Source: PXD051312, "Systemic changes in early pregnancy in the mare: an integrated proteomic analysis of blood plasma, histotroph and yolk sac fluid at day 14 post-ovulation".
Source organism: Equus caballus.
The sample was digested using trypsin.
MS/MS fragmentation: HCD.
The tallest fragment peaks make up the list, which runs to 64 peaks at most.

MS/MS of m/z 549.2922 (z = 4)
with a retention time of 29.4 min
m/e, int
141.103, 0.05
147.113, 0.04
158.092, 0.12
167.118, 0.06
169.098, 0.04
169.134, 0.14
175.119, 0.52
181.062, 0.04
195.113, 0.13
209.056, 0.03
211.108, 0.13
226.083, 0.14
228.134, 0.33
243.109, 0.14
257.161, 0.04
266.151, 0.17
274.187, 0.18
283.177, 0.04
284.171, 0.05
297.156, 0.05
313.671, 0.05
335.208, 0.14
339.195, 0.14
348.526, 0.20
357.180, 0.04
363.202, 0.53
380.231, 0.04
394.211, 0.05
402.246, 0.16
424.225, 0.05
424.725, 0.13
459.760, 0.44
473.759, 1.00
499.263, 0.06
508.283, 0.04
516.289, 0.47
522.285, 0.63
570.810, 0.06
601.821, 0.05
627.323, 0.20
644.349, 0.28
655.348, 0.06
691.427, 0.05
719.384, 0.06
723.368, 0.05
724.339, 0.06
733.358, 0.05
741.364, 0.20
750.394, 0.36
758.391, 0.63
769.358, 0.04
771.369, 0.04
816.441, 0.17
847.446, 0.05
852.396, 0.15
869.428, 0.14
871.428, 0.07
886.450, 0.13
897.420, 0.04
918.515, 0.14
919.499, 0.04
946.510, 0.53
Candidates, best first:
1) VQEKQHPVPPPAQNQNQVR (prob. 0.99)
PTMs: none
Molecular formula: C94H152N32O29
Theoretical neutral mass: 2193.1403 Da
Precursor error: -0.3 ppm
Share of listed intensity explained: 77%
Backbone bonds with an ion: 14 of 18
Stretches of unproven order: V1-Q2, K4-H6, P11-A12
Assignments: 141.103 = internal PA-CO, 158.092 = y1-NH3, 167.118 = internal PP-CO, 169.098 = internal PA, 175.119 = y1, 195.113 = internal PP, 211.108 = b2-NH3, 228.134 = b2, 243.109 = internal QN, 257.161 = y2-NH3, 266.151 = internal PPA, 274.187 = y2, 297.156 = internal PAQ, 348.526 = b9^3, 357.180 = b3, 363.202 = internal PPPA, 394.211 = internal PPAQ, 402.246 = y3, 424.225 = b7^2, 473.759 = b8^2, 499.263 = y4-NH3, 516.289 = y4, 522.285 = b9^2, 570.810 = b10^2, 627.323 = y5-NH3, 644.349 = y5, 733.358 = b6-NH3, 741.364 = y6-NH3, 750.394 = b6, 758.391 = y6, 847.446 = b7, 869.428 = y7-NH3, 886.450 = y7, 918.515 = a8, 919.499 = y16^2, 946.510 = b8